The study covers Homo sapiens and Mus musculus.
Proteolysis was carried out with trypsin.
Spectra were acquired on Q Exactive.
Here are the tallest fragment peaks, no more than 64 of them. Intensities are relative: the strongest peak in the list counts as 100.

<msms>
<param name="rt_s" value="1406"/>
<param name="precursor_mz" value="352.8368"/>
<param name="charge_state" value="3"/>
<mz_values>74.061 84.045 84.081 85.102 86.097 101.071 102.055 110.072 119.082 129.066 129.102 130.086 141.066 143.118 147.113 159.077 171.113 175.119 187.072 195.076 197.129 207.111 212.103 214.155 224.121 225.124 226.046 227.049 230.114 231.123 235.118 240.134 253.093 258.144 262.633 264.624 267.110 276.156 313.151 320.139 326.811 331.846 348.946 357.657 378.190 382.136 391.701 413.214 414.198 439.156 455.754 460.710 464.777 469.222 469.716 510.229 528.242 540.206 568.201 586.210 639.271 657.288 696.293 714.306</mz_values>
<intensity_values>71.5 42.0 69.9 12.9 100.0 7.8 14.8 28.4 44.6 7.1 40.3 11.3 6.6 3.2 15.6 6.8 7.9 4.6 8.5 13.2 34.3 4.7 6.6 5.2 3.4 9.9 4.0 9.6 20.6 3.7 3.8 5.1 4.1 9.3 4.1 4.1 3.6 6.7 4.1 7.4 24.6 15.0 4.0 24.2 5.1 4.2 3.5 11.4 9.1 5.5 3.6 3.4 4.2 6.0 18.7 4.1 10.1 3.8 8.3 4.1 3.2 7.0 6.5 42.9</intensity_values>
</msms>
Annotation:
147.113  y1 +K
74.061  y1^2+
276.156  y2 +E
413.214  y3 +H
207.111  y3^2+
528.242  y4 +D
264.624  y4^2+
657.288  y5 +E
714.306  y6 +G
357.657  y6^2+
414.198  y7^2+ +L
230.114  b2 +TQ
129.102  y1-18
130.086  y1-17
258.144  y2-18
510.229  y4-18
639.271  y5-18
320.139  y5-18^2+
696.293  y6-18
469.222  y8-18^2+
469.716  y8-17^2+
212.103  b2-18
143.118  int(LG-28)
159.077  int(GE-28)
171.113  int(LG)
187.072  int(GE)
253.093  int(DH)
267.110  int(HE)
382.136  int(EDH)
439.156  int(GEDH)
84.045  Imm-E-18
84.081  Imm-K-17
86.097  Imm-L/I
101.071  Imm-Q
102.055  Imm-E
110.072  Imm-H
Proposed peptide: TQLGEDHEK [99%]
Modifications: none
Precursor error: +0.2 ppm
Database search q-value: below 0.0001
Neutral mass: 1055.489 Da